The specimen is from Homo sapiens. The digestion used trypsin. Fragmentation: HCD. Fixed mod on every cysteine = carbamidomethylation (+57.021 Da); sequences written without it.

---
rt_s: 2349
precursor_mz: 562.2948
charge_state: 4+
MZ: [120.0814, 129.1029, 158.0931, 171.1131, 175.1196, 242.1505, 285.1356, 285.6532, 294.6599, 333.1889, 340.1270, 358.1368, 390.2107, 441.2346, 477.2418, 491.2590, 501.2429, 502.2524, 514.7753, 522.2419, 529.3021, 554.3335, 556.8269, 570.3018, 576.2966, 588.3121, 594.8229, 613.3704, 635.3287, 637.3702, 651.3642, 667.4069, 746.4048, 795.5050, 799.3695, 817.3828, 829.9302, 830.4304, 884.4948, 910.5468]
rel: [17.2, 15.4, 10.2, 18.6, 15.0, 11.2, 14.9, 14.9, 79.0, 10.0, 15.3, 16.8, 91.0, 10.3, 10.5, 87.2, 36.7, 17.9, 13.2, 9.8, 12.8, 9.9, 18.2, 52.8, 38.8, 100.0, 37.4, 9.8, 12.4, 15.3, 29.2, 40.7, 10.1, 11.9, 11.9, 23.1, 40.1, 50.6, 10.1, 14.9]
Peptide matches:
* FHRIIKDFMIQGGDPTGTGR, almost certain, 99%
Chemical formula: C99H156N30O28S
Monoisotopic mass: 2245.1426 Da
Observed mass: 2245.150 Da
Annotated peaks:
- y6, 588.31
- y4, 390.21
- y5, 491.26
- y6(2+), 294.66
- y6-18, 570.30
- b14(2+) iso1, 830.43
- b5, 667.41
- b14(2+), 829.93
- b9(2+), 594.82
- b10(2+), 651.36
- y9, 817.38
- F immonium, 120.08
- int(QGGD), 358.14
- y1, 175.12
- y6-18(2+), 285.65
- b2, 285.14
- b8(2+), 529.30
- b6, 795.51
- y9-18, 799.37
- int(IQ), 242.15
- b3, 441.23
- y1-17, 158.09
- y3, 333.19
- int(KDFM), 522.24